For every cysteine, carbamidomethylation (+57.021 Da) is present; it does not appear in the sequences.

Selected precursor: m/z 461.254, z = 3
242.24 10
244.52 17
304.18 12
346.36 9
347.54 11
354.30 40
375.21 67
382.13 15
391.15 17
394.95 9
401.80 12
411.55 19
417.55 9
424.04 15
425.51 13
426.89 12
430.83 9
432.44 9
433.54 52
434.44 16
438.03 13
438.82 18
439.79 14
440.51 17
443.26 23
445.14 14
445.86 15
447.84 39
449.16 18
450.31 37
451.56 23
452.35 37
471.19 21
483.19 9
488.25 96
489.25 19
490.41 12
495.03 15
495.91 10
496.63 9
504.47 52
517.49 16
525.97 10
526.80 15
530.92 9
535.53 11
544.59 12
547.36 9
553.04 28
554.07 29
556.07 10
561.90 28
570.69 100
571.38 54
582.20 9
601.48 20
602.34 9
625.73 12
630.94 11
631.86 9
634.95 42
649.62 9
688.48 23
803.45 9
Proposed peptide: LKAEHDSILAER
Posterior probability: 99%
Other contenders: none found
Elemental formula: C59H100N18O20
Explained intensity: 39%
Bonds covered: 9 of 11
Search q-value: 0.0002
Observed mass: 1380.740 Da
Residues whose order the peaks leave open: E4-H5, E11-R12
Fragment ions: 242.24 b2 | 304.18 y2 | 375.21 y3 | 391.15 b7^2 | 447.84 b8^2 | 488.25 y4 | 489.25 y4 iso1 | 504.47 b9^2 | 535.53 y9^2 | 570.69 y10^2 | 601.48 y5 | 602.34 y5 iso1 | 634.95 y11^2 | 688.48 y6 | 803.45 y7

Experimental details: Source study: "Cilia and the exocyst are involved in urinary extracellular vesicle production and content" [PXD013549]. Sampled organism(s): Canis lupus familiaris. Sample conditions: strain: MDCK; material: extracellular vesicles from conditioned medium; medium: MEM with 5% exosome-depleted FBS; extract: ultracentrifugation pellet, tryptic digest. The protein sample was treated with trypsin for digestion. The spectra were recorded on LTQ Orbitrap Elite. Low-resolution MS/MS; allow 0.5 m/z on fragment masses.